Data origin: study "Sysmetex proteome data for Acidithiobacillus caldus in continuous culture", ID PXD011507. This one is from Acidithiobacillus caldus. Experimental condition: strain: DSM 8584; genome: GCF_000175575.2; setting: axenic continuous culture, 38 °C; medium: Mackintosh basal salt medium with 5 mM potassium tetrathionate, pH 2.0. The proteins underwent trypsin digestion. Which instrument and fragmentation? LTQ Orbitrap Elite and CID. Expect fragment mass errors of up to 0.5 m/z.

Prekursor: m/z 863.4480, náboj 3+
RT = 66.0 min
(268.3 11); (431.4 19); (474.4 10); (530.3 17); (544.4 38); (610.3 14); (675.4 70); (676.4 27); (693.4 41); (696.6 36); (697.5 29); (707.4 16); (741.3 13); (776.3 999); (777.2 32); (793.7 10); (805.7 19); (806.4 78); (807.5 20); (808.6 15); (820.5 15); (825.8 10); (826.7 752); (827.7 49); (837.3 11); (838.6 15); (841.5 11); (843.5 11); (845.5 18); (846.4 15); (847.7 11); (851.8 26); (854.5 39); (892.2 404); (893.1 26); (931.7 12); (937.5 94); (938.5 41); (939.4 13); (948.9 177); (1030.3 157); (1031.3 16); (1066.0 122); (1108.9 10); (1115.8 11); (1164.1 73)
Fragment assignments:
| m/z | ion |
|---|---|
| 826.7 | y16++ |
| 892.2 | y17++ +M |
| 948.9 | y18++ +L |
| 1030.3 | y19++ +Y |
| 1066.0 | y20++ +A |
| 776.3 | y22+++ +PV |
| 693.4 | b6 |
| 806.4 | b7 +L |
| 937.5 | b8 +M |
| 675.4 | b6-H2O |
| 676.4 | b6-H2O isotope |
| 807.5 | b7 isotope |
| 938.5 | b8 isotope |
Candidate sequences:
#1 YVPVAYLMPSSTPEAAAILQSSHR: 0.60
#2 something else: 0.40